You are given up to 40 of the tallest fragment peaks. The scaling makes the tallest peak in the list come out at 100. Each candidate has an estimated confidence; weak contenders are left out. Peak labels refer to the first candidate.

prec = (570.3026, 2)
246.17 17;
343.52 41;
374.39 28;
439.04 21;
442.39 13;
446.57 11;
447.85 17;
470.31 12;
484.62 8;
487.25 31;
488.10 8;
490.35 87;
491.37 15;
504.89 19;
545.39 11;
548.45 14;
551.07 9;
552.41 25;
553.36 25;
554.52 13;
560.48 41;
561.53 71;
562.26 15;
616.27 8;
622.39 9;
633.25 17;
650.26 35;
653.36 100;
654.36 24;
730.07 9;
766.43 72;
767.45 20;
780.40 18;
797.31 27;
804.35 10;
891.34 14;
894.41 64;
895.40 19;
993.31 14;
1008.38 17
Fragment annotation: 246.17: y2 or b2; 447.85: y7^2; 487.25: b4; 488.10: b4 M+1; 490.35: y4; 491.37: y4 M+1; 504.89: y8^2; 561.53: prec-H2O^2; 633.25: b5-NH3; 650.26: b5; 653.36: y5; 654.36: y5 M+1; 766.43: y6; 767.45: y6 M+1; 780.40: b6-NH3; 797.31: b6; 894.41: y7 or b7
Ranked matches:
1) MNQLYFPVK, probability 99%
Modified residues: none
Molecular formula: C54H82N12O13S
Explained intensity: 63%
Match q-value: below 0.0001
From protein: 28S ribosomal protein S22, mitochondrial (BEMITA_LOCUS3825, A0A9P0A5I6)
Position in protein: 170-178
Taxon: Bemisia tabaci
Observed mass: 1138.591 Da

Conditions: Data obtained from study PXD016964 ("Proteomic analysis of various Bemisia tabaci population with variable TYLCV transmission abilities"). The origin of the sample is Bemisia tabaci. Experimental condition: material: whole adult insects; medium: cotton seedlings. The protein sample was treated with trypsin for digestion. Note that the instrument was LTQ Orbitrap Velos. Fragments were measured at unit resolution, so match them within 0.5 m/z.